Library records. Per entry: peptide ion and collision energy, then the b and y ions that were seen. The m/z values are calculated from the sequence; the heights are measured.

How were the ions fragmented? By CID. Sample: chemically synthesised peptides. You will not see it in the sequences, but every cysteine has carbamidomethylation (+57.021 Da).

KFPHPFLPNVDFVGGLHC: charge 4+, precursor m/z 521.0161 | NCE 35
"179.048","10" <y1>
"272.121","10" <y5^2>
"316.107","30" <y2>
"321.655","70" <y6^2>
"393.222","40" <b10^3>
"395.189","100" <y7^2>
"429.191","30" <y3>
"431.564","140" <b11^3>
"434.247","20" <b7^2>
"452.703","30" <y8^2>
"480.587","540" <b12^3>
"486.213","120" <y4>
"502.237","10" <y9^2>
"510.282","10" <b4>
"513.610","80" <b13^3>
"532.617","40" <b14^3>
"539.795","100" <b9^2>
"543.234","780" <y5>
"551.624","50" <b15^3>
"589.329","160" <b10^2>
"635.005","100" <b17^3>
"642.303","110" <y6>
"646.843","500" <b11^2>
"720.377","1000" <b12^2>
"769.911","20" <b13^2>
"789.371","50" <y7>
"826.933","30" <b15^2>

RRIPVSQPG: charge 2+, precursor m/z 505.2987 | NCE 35
"173.092","460" <y2>
"262.177","20" <b4^2>
"301.151","30" <y3>
"311.711","80" <b5^2>
"313.210","90" <b2>
"355.227","180" <b6^2>
"388.183","70" <y4>
"419.256","1000" <b7^2>
"426.294","100" <b3>
"427.248","30" <y8^2>
"467.783","180" <b8^2>
"487.251","110" <y5>
"523.346","10" <b4>
"584.304","130" <y6>
"622.415","60" <b5>
"697.388","60" <y7>
"709.447","40" <b6>
"837.505","140" <b7>
"853.489","30" <y8>

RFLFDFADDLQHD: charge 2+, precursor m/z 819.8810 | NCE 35
"271.104","150" <y2>
"304.177","10" <b2>
"399.162","30" <y3>
"417.261","20" <b3>
"449.235","40" <b7^2>
"512.246","140" <y4>
"538.220","10" <y9^2>
"564.329","60" <b4>
"611.754","20" <y10^2>
"627.273","290" <y5>
"668.296","70" <y11^2>
"679.356","510" <b5>
"684.833","70" <b11^2>
"741.830","130" <y12^2>
"742.300","160" <y6>
"753.362","1000" <b12^2>
"813.337","30" <y7>
"826.425","40" <b6>
"897.462","70" <b7>
"960.406","290" <y8>
"1012.489","300" <b8>
"1075.433","50" <y9>
"1127.516","320" <b9>
"1222.501","30" <y10>
"1240.600","150" <b10>
"1335.585","10" <y11>
"1368.658","550" <b11>
"1482.654","20" <y12>

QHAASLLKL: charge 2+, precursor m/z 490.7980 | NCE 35
"260.197","500" <y2>
"425.251","1000" <b8^2>
"715.471","1000" <y7>
"721.399","500" <b7>

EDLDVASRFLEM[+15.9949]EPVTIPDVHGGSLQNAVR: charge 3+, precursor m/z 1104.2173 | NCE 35
"459.267","20" <y4>
"519.776","120" <y10^2>
"569.310","160" <y11^2>
"572.256","10" <b5>
"587.326","30" <y5>
"643.293","20" <b6>
"675.350","430" <y13^2>
"700.410","20" <y6>
"711.832","30" <b12^2>
"730.325","20" <b7>
"731.892","90" <y14^2>
"776.353","40" <b13^2>
"782.416","100" <y15^2>
"787.442","50" <y7>
"824.880","40" <b14^2>
"831.950","20" <y16^2>
"844.464","430" <y8>
"874.414","70" <b15^2>
"880.476","130" <y17^2>
"886.427","50" <b8>
"901.485","370" <y9>
"924.938","70" <b16^2>
"944.997","40" <y18^2>
"981.480","20" <b17^2>
"1018.515","70" <y19^2>
"1030.006","20" <b18^2>
"1033.495","40" <b9>
"1038.544","230" <y10>
"1083.036","600" <y20^2>
"1087.520","30" <b19^2>
"1137.612","80" <y11>
"1139.578","30" <y21^2>
"1146.579","120" <b10>
"1205.583","130" <b21^2>
"1213.113","30" <y22^2>
"1234.094","30" <b22^2>
"1252.639","40" <y12>
"1262.605","20" <b23^2>
"1275.622","110" <b11>
"1291.163","20" <y23^2>
"1306.121","100" <b24^2>
"1334.679","30" <y24^2>
"1349.692","1000" <y13>
"1362.663","20" <b25^2>
"1370.198","20" <y25^2>
"1419.732","20" <y26^2>
"1422.657","40" <b12>
"1426.692","20" <b26^2>
"1462.776","70" <y14>
"1477.245","20" <y27^2>
"1483.714","10" <b27^2>
"1519.232","20" <b28^2>
"1533.787","50" <y28^2>
"1551.700","210" <b13>
"1563.824","60" <y15>
"1568.766","60" <b29^2>
"1591.301","20" <y29^2>
"1747.821","50" <b15>
"1759.945","20" <y17>
"1848.868","10" <b16>
"1961.953","100" <b17>

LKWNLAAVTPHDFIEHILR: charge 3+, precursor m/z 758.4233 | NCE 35
"242.186","40" <b2>
"401.287","30" <y3>
"428.266","50" <b3>
"499.295","10" <b9^2>
"538.346","60" <y4>
"542.309","30" <b4>
"547.821","10" <b10^2>
"590.317","110" <y9^2>
"616.351","40" <b11^2>
"638.844","200" <y10^2>
"655.393","80" <b5>
"667.389","60" <y5>
"673.864","40" <b12^2>
"689.367","140" <y11^2>
"726.430","100" <b6>
"738.902","70" <y12^2>
"747.399","80" <b13^2>
"774.420","110" <y13^2>
"780.473","50" <y6>
"797.467","30" <b7>
"803.941","20" <b14^2>
"809.939","350" <y14^2>
"866.481","130" <y15^2>
"868.462","40" <b15^2>
"896.535","70" <b8>
"923.502","230" <y16^2>
"927.541","60" <y7>
"936.991","10" <b16^2>
"993.533","30" <b17^2>
"997.583","70" <b9>
"1016.542","1000" <y17^2>
"1042.568","70" <y8>
"1050.075","20" <b18^2>
"1094.636","20" <b10>
"1179.627","20" <y9>
"1276.680","90" <y10>
"1377.727","40" <y11>
"1476.796","10" <y12>